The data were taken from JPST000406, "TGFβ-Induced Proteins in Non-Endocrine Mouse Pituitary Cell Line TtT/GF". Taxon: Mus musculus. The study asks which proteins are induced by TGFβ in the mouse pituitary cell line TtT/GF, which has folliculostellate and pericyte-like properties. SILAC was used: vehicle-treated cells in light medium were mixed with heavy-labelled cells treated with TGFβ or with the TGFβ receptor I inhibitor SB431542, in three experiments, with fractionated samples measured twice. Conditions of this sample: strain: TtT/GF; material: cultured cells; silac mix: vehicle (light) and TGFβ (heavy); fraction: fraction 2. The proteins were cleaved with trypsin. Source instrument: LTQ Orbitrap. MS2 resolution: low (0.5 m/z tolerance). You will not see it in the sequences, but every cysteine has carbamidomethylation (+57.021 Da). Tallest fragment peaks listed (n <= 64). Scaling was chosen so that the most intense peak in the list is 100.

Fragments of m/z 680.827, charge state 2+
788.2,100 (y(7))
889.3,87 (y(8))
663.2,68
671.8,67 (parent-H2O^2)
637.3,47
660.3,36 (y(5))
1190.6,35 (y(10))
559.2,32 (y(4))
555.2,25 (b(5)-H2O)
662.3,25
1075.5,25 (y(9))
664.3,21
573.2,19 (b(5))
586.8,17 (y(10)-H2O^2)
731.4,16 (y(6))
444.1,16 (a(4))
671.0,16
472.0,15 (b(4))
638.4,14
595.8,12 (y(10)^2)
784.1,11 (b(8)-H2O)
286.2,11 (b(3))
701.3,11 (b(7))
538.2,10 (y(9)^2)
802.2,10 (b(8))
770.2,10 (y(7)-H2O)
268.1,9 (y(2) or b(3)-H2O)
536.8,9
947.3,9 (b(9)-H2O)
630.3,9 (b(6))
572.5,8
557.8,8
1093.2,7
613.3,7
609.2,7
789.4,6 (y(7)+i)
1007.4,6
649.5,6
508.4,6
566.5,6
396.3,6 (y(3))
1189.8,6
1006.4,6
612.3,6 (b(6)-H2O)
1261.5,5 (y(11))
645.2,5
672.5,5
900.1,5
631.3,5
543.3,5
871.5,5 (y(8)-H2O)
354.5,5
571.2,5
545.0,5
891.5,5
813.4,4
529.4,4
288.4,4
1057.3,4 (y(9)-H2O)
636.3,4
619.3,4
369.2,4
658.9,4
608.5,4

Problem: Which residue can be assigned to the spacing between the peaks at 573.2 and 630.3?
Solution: The distance between the peaks is 57.1, which fits the residue mass of glycine (G), 57.0.

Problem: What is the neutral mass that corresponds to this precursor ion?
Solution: (m/z − 1.00728) × 2 = 1359.639 Da.

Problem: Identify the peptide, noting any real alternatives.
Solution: VADWTGATYQDK[+6.0201] - high, 99%

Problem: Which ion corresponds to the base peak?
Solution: m/z 788.2 represents y(7), namely the last 7 residues (GATYQDK), charge 1+.